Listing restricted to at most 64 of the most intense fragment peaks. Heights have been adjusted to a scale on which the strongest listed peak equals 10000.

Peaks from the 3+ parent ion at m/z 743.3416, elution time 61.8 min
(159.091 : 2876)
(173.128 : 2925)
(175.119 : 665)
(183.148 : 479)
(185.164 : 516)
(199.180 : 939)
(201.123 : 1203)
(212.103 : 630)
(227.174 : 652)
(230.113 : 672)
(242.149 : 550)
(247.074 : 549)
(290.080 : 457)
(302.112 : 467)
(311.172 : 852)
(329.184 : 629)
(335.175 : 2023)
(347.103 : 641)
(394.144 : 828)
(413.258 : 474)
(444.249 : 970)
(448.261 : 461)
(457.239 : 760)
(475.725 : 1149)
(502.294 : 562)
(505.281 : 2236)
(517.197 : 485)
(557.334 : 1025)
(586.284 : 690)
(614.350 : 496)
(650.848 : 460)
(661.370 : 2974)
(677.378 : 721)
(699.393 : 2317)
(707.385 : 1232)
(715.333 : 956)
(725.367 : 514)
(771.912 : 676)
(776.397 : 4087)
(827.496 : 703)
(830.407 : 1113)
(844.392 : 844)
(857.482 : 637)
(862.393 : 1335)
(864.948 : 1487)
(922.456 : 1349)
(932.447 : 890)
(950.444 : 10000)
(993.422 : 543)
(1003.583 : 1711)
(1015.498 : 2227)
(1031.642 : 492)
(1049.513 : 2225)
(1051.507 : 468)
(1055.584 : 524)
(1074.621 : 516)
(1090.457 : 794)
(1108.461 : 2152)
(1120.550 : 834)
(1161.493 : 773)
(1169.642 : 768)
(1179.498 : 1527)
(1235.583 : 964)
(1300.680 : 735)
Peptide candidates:
- AASVQEEFMDAVC(pam)DGVGLGMK, highly likely, 90%
Formula: C93H150N24O33S3
Calculated monoisotopic mass: 2226.9959 Da
Precursor error: +3.2 ppm
Cleavages seen: 15 of 20
Protein's organism: Homo sapiens
Precursor neutral mass: 2227.003 Da
Order taken from the database: A1-S3, G15-V16, G19-K21
Peaks accounted for:
| m/z | ion |
|---|---|
| 335.175 | y3 +GMK |
| 448.261 | y4 +L |
| 505.281 | y5 +G |
| 661.370 | y7 +GV |
| 776.397 | y8 +D |
| 950.444 | y9 +C(pam) |
| 475.725 | y9 2+ |
| 1049.513 | y10 +V |
| 1120.550 | y11 +A |
| 1235.583 | y12 +D |
| 230.113 | b3 +AAS |
| 329.184 | b4 +V |
| 457.239 | b5 +Q |
| 586.284 | b6 +E |
| 715.333 | b7 +E |
| 862.393 | b8 +F |
| 1108.461 | b10 +MD |
| 1179.498 | b11 +A |
| 212.103 | b3-H2O |
| 311.172 | b4-H2O |
| 844.392 | b8-H2O |
| 1090.457 | b10-H2O |
| 1161.493 | b11-H2O |
| 247.074 | MD internal |
| 290.080 | C(pam)D internal |
| 347.103 | C(pam)DG internal |
| 394.144 | FMD internal |

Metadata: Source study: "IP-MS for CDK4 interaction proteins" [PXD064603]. The sample under study is from Homo sapiens. Conditions of this sample: strain: HEK-293T; material: cells; genotype: Flag-CDK4 overexpression; treatment: anti-Flag immunoprecipitation; time: 48 h after transfection; extract: Flag M2-agarose pull-down, SDS-PAGE. Protease used: trypsin. Acquired on Orbitrap Fusion Lumos with HCD.